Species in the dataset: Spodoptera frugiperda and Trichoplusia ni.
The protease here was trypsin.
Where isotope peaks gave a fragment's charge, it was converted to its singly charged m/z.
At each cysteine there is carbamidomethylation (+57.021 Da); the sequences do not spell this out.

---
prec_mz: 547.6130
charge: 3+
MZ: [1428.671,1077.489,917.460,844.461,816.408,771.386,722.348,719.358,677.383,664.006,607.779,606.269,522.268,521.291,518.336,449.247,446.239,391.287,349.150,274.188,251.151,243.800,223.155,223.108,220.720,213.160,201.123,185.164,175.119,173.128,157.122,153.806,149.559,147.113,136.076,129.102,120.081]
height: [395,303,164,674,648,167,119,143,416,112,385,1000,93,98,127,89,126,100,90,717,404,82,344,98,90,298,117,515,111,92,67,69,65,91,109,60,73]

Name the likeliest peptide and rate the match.
VLLTHCTPLCGDVR, firm

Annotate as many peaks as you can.
175.119 is y1, 274.188 is y2, 446.239 is y4, 606.269 is y5, 719.358 is y6, 816.408 is y7, 917.460 is y8, 1077.489 is y9, 607.779 is y10(2+), 1428.671 is y12, 771.386 is y13(2+), 213.160 is b2, 185.164 is a2